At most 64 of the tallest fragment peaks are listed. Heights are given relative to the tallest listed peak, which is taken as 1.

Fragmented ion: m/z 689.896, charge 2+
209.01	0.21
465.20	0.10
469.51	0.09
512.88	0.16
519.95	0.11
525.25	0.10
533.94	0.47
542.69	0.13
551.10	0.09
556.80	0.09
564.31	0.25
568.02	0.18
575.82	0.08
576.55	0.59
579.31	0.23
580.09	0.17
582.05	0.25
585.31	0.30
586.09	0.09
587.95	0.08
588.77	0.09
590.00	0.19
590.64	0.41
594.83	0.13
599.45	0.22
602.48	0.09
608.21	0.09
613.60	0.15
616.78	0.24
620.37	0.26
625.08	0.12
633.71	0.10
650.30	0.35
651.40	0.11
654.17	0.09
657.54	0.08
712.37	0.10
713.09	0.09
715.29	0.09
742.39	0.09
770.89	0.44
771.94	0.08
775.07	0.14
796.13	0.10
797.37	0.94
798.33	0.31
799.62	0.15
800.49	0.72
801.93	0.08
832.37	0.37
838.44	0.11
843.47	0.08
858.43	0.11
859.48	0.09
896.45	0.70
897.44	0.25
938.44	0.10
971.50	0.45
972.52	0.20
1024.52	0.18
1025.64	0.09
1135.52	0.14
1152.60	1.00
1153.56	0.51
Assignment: (+42.01)-AIQKVFARQIY [confident, 99%]
Formula: C65H103N17O16
Calculated monoisotopic mass: 1377.7769 Da
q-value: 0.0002
Protein: Enolase 1-1 (eno101, P40370)
Taxon: Schizosaccharomyces pombe
Measured neutral mass: 1377.777 Da
Order not shown by the fragments: A1-I2, R8-I10
Assigned peaks: y4+ = 579.31, y5+ = 650.30, y6+ = 797.37, y7+ = 896.45, y8+ = 1024.52, y8++ = 512.88, y9+ = 1152.60, b7+ = 800.49, b10++ = 599.45, b2-H2O+ = 209.01, b4-H2O+ = 465.20, b5-H2O+ = 564.31, b6-NH3+ = 712.37, b8-H2O+ = 938.44, y5+ iso1 = 651.40, y6+ iso1 = 798.33, y7+ iso1 = 897.44, y8+ iso1 = 1025.64, y9+ iso1 = 1153.56

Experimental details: Organism(s): Schizosaccharomyces pombe OY26. Conditions of this sample: strain: oy26; material: whole cell lysate; extract: in-gel digest with AspN. Cleaved with Asp-N. MS2 spectra: CID, acquired on LTQ Orbitrap Elite. MS2 resolution: low (0.5 m/z tolerance).